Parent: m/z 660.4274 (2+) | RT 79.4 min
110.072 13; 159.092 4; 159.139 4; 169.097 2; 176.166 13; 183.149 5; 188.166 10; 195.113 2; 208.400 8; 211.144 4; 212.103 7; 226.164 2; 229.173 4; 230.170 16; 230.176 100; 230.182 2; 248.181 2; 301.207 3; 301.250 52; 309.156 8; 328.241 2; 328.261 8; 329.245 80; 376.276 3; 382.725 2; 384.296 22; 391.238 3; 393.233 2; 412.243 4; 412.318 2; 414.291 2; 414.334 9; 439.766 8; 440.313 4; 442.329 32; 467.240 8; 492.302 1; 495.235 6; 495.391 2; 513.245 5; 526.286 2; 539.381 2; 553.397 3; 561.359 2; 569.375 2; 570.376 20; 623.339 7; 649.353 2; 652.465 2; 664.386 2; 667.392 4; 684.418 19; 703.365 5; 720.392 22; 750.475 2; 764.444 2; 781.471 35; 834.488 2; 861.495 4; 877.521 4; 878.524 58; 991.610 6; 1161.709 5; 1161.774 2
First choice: [+229.1629]-VLQIFNK[+229.1629]
Confidence: 60%
Alternative assignments: other (40%)
Precursor neutral mass: 1318.840 Da
Assigned peaks: 376.276 = y1 | 750.475 = y4 | 878.524 = y5 | 439.766 = y5^2 | 991.610 = y6 | 329.245 = b1 | 442.329 = b2 | 570.376 = b3 | 861.495 = y5-NH3 | 414.334 = a2 | 230.170 = whole tag

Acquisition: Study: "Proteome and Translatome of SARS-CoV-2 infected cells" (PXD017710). The sample was prepared from Homo sapiens. The protein sample was treated with trypsin for digestion. Fragmentation by HCD; spectra measured on Q Exactive HF.